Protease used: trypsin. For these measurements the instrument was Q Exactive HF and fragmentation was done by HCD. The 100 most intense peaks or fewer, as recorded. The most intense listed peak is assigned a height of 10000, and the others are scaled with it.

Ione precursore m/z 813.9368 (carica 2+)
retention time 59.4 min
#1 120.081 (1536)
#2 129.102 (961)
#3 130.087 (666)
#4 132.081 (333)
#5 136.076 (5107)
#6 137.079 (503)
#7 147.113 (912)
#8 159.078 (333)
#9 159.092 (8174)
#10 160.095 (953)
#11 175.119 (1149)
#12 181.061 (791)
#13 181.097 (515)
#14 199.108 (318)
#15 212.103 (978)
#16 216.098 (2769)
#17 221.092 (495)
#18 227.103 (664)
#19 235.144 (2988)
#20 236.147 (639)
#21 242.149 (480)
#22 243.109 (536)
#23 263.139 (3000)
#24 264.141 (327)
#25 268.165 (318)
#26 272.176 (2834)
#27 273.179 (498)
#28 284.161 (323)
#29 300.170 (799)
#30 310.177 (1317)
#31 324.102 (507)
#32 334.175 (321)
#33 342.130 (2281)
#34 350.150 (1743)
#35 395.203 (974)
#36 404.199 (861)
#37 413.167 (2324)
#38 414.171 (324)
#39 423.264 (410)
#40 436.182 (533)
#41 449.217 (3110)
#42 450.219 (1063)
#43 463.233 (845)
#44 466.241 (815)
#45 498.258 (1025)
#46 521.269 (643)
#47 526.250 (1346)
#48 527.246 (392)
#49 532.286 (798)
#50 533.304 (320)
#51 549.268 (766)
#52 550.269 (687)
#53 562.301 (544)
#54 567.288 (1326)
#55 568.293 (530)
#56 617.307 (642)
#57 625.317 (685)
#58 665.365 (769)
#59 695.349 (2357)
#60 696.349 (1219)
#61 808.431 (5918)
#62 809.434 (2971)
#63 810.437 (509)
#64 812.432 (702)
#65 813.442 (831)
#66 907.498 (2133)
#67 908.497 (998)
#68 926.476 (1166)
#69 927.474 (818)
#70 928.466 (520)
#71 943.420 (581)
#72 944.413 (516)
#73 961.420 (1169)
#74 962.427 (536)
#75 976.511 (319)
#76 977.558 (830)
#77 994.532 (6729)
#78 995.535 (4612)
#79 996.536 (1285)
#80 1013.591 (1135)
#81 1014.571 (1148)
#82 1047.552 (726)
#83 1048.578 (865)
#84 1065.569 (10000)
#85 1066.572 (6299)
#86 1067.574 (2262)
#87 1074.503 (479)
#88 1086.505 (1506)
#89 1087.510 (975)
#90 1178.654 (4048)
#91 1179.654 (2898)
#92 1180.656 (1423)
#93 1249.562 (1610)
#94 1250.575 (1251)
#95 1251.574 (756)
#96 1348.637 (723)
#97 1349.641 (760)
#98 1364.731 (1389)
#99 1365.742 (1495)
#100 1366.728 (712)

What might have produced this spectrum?
VYWIASVIQTAGYR - 99%

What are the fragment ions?
1065.569 = y10, 159.092 = Imm-W, 994.532 = y9, 1066.572 = y10 isotope, 808.431 = y7, 136.076 = Imm-Y, 995.535 = y9 isotope, 1178.654 = y11, 449.217 = b3, 263.139 = b2, 235.144 = a2, 809.434 = y7 isotope, 1179.654 = y11 isotope, 272.176 = int. WI-CO, 695.349 = y6, 1067.574 = y10 2nd isotope, 907.498 = y8, 350.150 = int. YW, 1365.742 = y12 isotope, 1180.656 = y11 2nd isotope, 1364.731 = y12, 567.288 = y5, 996.536 = y9 2nd isotope, 696.349 = y6 isotope, 175.119 = y1, 450.219 = b3 isotope, 908.497 = y8 isotope, 395.203 = y3, 160.095 = Imm-W isotope, 463.233 = int. YWI, 466.241 = y4, 300.170 = int. WI, 1047.552 = y10-H2O, 236.147 = a2 isotope, 562.301 = b4, 568.293 = y5 isotope, 810.437 = y7 2nd isotope, 137.079 = Imm-Y isotope, 273.179 = int. WI-CO isotope, 221.092 = int. GY, 242.149 = int. IQ, 264.141 = b2 isotope